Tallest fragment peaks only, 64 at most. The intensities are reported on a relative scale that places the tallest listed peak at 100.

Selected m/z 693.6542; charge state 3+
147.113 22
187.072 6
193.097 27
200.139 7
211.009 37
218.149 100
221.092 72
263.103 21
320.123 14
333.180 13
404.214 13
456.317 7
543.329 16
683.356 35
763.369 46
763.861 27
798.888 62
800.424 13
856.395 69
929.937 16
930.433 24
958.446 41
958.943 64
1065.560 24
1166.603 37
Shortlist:
#1 YGFDAC[+57.0215]AQTSAKDFLADAK	confident
Molecular formula: C91H135N23O31S
Explained intensity: 88%
Bonds covered: 12 of 18
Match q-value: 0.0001
Protein: Mannose/glucose ABC transporter, glucose-binding periplasmic protein (gtsA, Q88P38)
Residues: 358-376
Protein's organism: Pseudomonas putida
Precursor neutral mass: 2077.941 Da
Residues the ladder does not order: A7-Q8, S10-L15
What each peak is:
y1+	147.113
internal DA	187.072
a2+	193.097
y2-H2O+	200.139
y2+	218.149
b2+	221.092
internal FD	263.103
internal GFD	320.123
y3+	333.180
y4+	404.214
y13++	683.356
y14++	763.369
y15++	798.888
y16++	856.395
y17++	929.937
y17++ 13C	930.433
y18++	958.446
y18++ 13C	958.943
y10+	1065.560
y11+	1166.603

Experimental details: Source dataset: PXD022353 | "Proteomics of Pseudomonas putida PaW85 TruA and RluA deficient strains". Sampled organism(s): Pseudomonas putida KT2440. Sample details: strain: PaW85 (KT2440 isogenic); material: whole cells; genotype: wild type; medium: M9 glucose + casamino acids; time: mid-log phase. Proteins were cut into peptides with trypsin. Instrument | LTQ Orbitrap XL.